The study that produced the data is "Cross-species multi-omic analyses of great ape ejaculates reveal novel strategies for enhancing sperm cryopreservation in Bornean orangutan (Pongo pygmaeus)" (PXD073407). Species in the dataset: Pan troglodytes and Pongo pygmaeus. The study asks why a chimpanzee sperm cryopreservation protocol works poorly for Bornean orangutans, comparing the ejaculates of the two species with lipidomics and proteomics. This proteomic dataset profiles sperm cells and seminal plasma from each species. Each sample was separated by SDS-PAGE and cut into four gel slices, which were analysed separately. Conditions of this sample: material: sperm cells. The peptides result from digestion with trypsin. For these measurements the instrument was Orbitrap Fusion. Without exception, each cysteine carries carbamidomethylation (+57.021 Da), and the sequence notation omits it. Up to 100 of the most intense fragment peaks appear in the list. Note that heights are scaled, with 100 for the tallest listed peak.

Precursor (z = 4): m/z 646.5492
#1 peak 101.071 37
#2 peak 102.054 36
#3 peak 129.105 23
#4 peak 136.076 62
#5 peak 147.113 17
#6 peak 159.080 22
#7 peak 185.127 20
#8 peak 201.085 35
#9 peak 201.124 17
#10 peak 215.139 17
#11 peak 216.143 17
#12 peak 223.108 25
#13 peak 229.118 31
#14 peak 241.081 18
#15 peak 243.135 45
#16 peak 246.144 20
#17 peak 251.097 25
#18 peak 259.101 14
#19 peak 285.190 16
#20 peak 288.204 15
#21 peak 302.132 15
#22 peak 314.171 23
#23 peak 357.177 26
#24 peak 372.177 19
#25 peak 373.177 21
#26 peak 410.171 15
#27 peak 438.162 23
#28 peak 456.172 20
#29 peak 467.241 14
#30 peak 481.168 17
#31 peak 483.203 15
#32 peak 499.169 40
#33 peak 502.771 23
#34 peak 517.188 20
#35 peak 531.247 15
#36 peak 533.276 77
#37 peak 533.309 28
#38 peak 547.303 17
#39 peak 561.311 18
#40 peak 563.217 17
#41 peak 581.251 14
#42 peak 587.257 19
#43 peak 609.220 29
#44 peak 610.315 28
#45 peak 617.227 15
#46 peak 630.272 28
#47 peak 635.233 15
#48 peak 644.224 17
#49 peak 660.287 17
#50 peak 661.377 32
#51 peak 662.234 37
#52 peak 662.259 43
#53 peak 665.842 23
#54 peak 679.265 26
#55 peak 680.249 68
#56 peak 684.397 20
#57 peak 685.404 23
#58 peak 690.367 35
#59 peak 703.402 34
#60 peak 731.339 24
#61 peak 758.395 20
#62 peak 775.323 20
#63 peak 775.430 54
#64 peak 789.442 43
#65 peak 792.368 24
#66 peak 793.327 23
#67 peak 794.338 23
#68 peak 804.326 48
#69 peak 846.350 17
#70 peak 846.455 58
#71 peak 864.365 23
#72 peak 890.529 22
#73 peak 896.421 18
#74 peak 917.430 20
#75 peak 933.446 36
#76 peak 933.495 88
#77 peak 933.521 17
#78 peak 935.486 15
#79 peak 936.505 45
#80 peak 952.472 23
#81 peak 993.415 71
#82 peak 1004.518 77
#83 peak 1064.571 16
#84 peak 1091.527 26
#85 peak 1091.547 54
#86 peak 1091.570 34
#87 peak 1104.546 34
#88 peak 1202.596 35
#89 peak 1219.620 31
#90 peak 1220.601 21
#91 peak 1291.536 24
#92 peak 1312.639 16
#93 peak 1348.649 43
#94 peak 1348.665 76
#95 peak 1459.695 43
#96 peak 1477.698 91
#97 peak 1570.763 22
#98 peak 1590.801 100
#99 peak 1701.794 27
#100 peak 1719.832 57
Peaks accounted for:
- y_4, 533.276
- y_5, 661.377
- y_6, 775.430
- y_7, 846.455
- y_8, 933.495
- y_8++, 467.241
- y_9, 1004.518
- y_9++, 502.771
- y_10, 1091.570
- y_11, 1219.620
- y_11++, 610.315
- y_12, 1348.665
- y_13, 1477.698
- y_14, 1590.801
- y_15, 1719.832
- y_17++, 952.472
- b_6, 609.220
- b_7, 680.249
- b_8, 793.327
- b_9, 864.365
- b_10, 993.415
- y_6-NH3, 758.395
- y_11-NH3, 1202.596
- y_13-H2O, 1459.695
- y_15-H2O, 1701.794
- b_7-H2O, 662.234
- b_8-H2O, 775.323
- b_9-H2O, 846.350
- a_2, 223.108
- internal AL, 185.127
- internal AE, 201.085
- internal EL-CO, 215.139
- internal EL, 243.135
- internal LAE, 314.171
- internal ELE, 372.177
- imm(Q), 101.071
- imm(E), 102.054
- imm(Y), 136.076
Assignment: YSN[+0.9840]DGAALAELEEQSASANKPNFR - 0.90
Chemical formula: C109H167N31O42
Intensity explained: 52%
Bonds covered: 15 of 23
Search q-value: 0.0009
Observed mass: 2582.168 Da
Stretches of unproven order: Y1-A6, P21-R24